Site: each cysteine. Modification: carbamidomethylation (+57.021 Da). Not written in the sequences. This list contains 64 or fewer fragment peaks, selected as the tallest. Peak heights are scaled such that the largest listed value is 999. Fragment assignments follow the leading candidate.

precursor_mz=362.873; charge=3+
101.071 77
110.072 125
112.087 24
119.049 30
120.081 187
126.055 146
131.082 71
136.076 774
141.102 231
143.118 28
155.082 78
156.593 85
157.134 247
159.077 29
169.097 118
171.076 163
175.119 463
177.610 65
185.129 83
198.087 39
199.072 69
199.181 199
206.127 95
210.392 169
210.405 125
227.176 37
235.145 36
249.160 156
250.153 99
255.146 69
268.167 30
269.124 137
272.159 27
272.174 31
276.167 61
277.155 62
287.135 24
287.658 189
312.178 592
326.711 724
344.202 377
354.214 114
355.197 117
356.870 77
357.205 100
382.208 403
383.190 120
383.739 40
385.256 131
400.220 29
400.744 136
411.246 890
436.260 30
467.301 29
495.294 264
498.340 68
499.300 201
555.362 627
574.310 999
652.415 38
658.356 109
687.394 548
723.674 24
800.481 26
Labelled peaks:
mz,ion
101.071,a1
110.072,imm. H
112.087,imm. R-NH3
131.082,SA-CO internal
136.076,imm. Y
156.593,y2(2+)
157.134,AI-CO internal
159.077,SA internal
175.119,y1
185.129,AI internal
198.087,b2-H2O
199.072,b2-NH3
199.181,IL-CO internal
206.127,y3(2+)
227.176,IL internal
249.160,LY-CO internal
269.124,b3-H2O
272.159,SAI internal
277.155,LY internal
287.135,b3
287.658,y4(2+)
312.178,y2
344.202,y5(2+)
356.870,parent-H2O(3+)
357.205,parent-H2O(3+) M+1
382.208,b4-H2O
383.190,b4-NH3
400.220,b4
400.744,y6(2+)
411.246,y3
436.260,y7(2+)
495.294,b5-H2O
574.310,y4
658.356,b6-H2O
687.394,y5
800.481,y6
Match: QSAILYVHR 0.99
Calculated monoisotopic mass: 1085.5982 Da
Protein's organism: Homo sapiens
Residues whose order the peaks leave open: Q1-S2

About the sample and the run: The biological material was derived from Homo sapiens. Experimental condition: strain: U2OS; material: cells; method: Q Exactive HF; fraction: F5. Enzyme used for proteolysis: trypsin. Fragmentation | HCD.